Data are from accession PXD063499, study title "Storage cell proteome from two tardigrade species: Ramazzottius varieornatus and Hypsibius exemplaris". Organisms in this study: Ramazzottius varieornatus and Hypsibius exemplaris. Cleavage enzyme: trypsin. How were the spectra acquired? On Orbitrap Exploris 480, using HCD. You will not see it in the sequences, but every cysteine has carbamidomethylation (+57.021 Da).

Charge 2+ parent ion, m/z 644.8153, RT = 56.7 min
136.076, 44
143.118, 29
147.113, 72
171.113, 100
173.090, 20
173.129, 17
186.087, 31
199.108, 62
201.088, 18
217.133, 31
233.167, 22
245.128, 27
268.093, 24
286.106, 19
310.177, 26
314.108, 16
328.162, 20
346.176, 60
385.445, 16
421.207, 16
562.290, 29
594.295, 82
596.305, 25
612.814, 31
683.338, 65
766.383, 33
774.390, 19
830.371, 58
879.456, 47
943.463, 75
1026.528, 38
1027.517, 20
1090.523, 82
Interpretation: TPFLM[Oxidation]SGTQYK (firm)
Modifications: oxidation on M5
Matched intensity: 76%
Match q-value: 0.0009
Protein: acetyl-CoA C-acyltransferase (RvY_19303-1, A0A1D1W8Z9)
Position in protein: 94-104
Neutral mass: 1287.616 Da
Stretches of unproven order: G7-Q9
Fragment ions:
136.076	imm Y
147.113	y1
171.113	a2
199.108	b2
217.133	internal-PF-CO
245.128	internal-PF
310.177	y2
328.162	b3-H2O
346.176	b3
421.207	y3-NH3
594.295	y10 2+
596.305	y5
612.814	prec-CH4SO 2+
683.338	y6
830.371	y7
879.456	y8-CH4SO
943.463	y8
1026.528	y9-CH4SO
1090.523	y9